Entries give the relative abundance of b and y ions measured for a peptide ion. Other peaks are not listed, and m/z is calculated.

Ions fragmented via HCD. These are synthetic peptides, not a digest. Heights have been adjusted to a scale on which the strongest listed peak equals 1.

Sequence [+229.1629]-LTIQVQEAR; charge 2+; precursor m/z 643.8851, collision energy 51
175.119[0.81](y1) 246.156[0.43](y2) 343.254[0.61](b1) 375.199[0.06](y3) 444.302[1.00](b2) 503.257[0.05](y4)
557.386[0.47](b3) 602.326[0.05](y5) 685.445[0.47](b4) 730.384[0.03](y6) 784.513[0.04](b5) 843.468[0.03](y7)
912.572[0.01](b6) 944.516[0.02](y8)

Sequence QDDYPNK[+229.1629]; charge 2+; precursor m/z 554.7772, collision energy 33
244.093[0.07](b2) 359.120[0.21](b3) 375.721[0.03](y4++) 376.276[0.13](y1) 490.319[0.12](y2) 522.183[0.03](b4)
587.371[1.00](y3) 750.435[0.07](y4) 865.462[0.07](y5) 980.489[0.03](y6)

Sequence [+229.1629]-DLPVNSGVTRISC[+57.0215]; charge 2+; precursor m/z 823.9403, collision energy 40
179.048[0.06](y1) 266.081[0.07](y2) 345.197[1.00](b1) 379.165[0.01](y3) 458.281[0.30](b2) 535.266[0.03](y4)
555.334[0.07](b3) 634.862[0.06](b10++) 636.313[0.03](y5) 654.402[0.09](b4) 734.920[0.01](b12++) 768.445[0.05](b5)
792.403[0.03](y7) 855.477[0.02](b6) 879.435[0.04](y8) 912.499[0.07](b7) 993.478[0.05](y9) 1011.567[0.03](b8)
1092.547[0.03](y10) 1189.599[0.16](y11) 1302.683[0.09](y12)

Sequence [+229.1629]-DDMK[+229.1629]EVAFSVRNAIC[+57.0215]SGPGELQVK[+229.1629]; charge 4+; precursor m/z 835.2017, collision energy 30
345.197[0.14](b1) 376.276[1.00](y1) 460.224[0.43](b2) 475.344[0.71](y2) 500.305[0.29](y7++) 539.286[0.29](b5++)
588.820[0.29](b6++) 603.403[0.71](y3) 624.339[0.14](b7++) 716.487[0.29](y4) 732.383[0.14](b15+++) 780.401[0.29](b17+++)
874.773[1.00](b20+++) 912.468[0.43](b21+++) 955.154[0.43](b22+++) 960.194[0.29](y22+++) 1018.056[0.14](b14++) 1170.098[0.29](b17++)

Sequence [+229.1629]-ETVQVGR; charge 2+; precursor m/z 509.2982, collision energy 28
175.119[1.00](y1) 232.140[0.13](y2) 331.209[0.20](y3) 359.213[0.53](b1) 459.267[0.12](y4) 460.260[0.20](b2)
558.336[0.21](y5) 559.329[0.69](b3) 659.383[0.57](y6) 687.387[0.94](b4) 786.456[0.56](b5) 843.477[0.56](b6)

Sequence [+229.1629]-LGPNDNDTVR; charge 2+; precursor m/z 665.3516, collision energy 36
175.119[0.59](y1) 274.187[0.09](y2) 343.254[0.64](b1) 375.235[1.00](y3) 400.276[0.39](b2) 490.262[0.06](y4)
604.305[0.83](y5) 611.371[0.15](b4) 719.332[0.06](y6) 726.398[0.61](b5) 833.375[0.03](y7) 840.441[0.10](b6)
930.428[0.25](y8) 955.468[0.71](b7) 987.449[0.84](y9) 1056.516[0.24](b8) 1155.584[0.19](b9)